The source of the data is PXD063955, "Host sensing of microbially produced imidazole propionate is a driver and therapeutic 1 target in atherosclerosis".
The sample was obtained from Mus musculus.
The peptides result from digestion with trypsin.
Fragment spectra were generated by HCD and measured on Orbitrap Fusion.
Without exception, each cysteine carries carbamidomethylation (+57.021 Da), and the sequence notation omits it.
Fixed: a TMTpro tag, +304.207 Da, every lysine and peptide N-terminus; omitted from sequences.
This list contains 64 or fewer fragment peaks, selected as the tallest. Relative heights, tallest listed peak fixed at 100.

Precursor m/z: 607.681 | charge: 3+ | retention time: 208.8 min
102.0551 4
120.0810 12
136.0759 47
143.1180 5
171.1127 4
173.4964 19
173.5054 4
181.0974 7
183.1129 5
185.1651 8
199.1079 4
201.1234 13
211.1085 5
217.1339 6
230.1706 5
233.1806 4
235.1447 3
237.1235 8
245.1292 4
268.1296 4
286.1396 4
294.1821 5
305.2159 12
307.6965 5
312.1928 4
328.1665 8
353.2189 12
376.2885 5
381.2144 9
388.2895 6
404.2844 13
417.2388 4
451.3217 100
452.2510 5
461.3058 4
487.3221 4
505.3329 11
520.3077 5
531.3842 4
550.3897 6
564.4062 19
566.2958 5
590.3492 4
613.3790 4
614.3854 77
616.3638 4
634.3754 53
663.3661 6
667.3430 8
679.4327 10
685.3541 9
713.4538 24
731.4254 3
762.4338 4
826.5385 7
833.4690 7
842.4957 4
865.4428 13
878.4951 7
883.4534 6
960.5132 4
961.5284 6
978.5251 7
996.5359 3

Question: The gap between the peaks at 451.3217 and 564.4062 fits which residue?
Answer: Subtraction gives 113.0845, which matches the residue mass of leucine or isoleucine (L/I) (113.0841).

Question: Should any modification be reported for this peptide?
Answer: No reportable modification.

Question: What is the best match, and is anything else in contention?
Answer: VTEPFTYDLK
Posterior probability: 99%

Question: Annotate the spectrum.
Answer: E immonium (102.0551), F immonium (120.0810), Y immonium (136.0759), int. PF-CO (217.1339), int. PF (245.1292), intact tag (305.2159), a(1)+ (376.2885), b(1)+ (404.2844), y(1)+ (451.3217), b(2)-H2O+ (487.3221), b(2)+ (505.3329), y(2)+ (564.4062), b(3)-H2O+ (616.3638), b(3)+ (634.3754), y(3)+ (679.4327), b(4)+ (731.4254), y(4)+ (842.4957), b(5)+ (878.4951), b(6)-H2O+ (961.5284)